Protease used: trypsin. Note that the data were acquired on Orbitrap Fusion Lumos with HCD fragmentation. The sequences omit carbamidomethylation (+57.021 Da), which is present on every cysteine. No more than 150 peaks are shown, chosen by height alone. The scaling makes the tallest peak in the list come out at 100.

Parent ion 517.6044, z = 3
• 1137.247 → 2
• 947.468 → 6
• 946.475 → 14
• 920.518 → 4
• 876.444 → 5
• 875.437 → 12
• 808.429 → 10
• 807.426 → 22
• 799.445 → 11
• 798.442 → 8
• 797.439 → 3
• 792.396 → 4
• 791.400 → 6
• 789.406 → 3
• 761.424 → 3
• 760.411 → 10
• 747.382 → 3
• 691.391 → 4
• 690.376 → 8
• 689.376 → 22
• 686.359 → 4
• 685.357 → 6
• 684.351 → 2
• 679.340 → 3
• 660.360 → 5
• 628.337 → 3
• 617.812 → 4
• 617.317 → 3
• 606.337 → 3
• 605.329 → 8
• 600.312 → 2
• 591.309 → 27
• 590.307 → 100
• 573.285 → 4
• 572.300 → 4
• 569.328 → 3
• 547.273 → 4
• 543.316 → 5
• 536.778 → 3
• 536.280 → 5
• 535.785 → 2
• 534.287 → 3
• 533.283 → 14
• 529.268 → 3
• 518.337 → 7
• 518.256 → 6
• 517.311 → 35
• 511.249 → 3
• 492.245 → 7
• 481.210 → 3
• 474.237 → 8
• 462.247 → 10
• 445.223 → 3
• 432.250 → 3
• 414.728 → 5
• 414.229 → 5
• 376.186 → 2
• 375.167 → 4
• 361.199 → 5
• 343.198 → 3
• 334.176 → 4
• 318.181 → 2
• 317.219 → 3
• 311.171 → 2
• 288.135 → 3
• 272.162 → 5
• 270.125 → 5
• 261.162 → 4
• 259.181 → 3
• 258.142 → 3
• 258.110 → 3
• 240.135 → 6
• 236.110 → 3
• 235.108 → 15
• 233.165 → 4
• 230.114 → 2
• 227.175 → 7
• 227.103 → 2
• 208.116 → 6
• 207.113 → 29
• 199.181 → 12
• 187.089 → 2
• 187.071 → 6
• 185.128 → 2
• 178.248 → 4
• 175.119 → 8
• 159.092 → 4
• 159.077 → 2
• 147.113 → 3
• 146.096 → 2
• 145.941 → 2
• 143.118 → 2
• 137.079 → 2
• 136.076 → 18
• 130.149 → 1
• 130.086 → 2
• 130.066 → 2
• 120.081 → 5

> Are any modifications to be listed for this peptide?
Modifications to report: none.

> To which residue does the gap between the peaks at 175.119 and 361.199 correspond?
Here the gap is 186.080, a match for tryptophan (W) with its residue mass of 186.079.

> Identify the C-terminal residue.
Arginine, R.

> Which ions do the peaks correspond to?
136.08  imm(Y)
137.08  imm(Y) M+1
159.08  internal SA
159.09  imm(W)
175.12  y1
185.13  internal AI
187.07  internal AD
207.11  a2
208.12  a2 M+1
230.11  internal GAT
235.11  b2
236.11  b2 M+1
258.11  internal ADA
258.14  y4-H2O^2
270.13  internal TW-H2O
272.16  internal SAI
288.14  internal TW
334.18  b3
343.20  internal SAIA
361.20  y2
445.22  y3-NH3
462.25  y3
474.24  b5-H2O
492.25  b5
533.28  y4
534.29  y4 M+1
572.30  y5-H2O
590.31  y5
591.31  y5 M+1
600.31  y12-H2O^2
605.33  b6
606.34  b6 M+1
689.38  y6
690.38  y6 M+1
760.41  y7
791.40  b8
792.40  b8 M+1
875.44  y8
876.44  y8 M+1
946.48  y9

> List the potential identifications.
AYVSAIADAVGATWR - 99%

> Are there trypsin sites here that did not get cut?
Missed cleavages: none.

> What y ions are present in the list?
y1, y2, y3, y4, y5, y6, y7, y8 and y9.

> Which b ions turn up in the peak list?
b2, b3, b5, b6 and b8.